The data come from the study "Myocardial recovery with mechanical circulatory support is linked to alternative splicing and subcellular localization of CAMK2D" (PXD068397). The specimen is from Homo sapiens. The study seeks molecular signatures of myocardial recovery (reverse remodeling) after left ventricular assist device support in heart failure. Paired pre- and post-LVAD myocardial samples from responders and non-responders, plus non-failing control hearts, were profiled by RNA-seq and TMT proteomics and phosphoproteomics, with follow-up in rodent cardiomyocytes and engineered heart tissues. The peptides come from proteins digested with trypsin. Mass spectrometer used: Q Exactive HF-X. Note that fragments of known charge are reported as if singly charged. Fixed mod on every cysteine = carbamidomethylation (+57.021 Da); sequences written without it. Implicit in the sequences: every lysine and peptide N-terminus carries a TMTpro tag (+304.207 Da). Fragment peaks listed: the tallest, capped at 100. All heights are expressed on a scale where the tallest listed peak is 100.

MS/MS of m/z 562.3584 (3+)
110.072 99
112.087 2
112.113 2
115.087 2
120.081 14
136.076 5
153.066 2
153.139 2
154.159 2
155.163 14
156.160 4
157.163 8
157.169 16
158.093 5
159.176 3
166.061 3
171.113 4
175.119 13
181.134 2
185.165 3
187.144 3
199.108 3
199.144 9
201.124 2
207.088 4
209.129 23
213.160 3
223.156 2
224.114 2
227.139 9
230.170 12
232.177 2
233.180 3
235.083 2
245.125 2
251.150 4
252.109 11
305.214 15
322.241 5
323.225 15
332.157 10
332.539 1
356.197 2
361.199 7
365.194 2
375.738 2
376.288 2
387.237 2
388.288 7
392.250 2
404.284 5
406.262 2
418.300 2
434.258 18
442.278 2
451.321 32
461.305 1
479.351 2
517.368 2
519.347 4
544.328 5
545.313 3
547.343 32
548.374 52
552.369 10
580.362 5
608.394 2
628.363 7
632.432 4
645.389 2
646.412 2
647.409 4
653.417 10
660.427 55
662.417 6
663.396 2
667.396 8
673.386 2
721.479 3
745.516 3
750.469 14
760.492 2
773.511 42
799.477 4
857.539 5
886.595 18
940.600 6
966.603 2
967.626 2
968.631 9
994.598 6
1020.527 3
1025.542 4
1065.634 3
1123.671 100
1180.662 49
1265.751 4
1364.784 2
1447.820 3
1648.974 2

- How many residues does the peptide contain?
  Length: 9 residues.

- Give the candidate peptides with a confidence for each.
  EIIILHNPK
Probability correct: 99%

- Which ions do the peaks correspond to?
  110.072 immonium H, 305.214 tag ion, 365.194 internal LHN, 406.262 a1, 434.258 b1, 451.321 y1, 519.347 a2, 547.343 b2, 548.374 y2, 632.432 a3, 645.389 y3-NH3, 660.427 b3, 662.417 y3, 745.516 a4, 773.511 b4, 799.477 y4, 886.595 b5

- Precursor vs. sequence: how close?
  Error +0.1 ppm vs. calculated m/z 562.3584.

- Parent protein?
  Triacylglycerol hydrolase DDHD2 (DDHD2, O94830), residues 159 to 167.

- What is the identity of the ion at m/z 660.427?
  Identity of m/z 660.427: b3 - the first 3 residues (EII), charge 1+.

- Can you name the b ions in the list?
  b1, b2, b3, b4 and b5.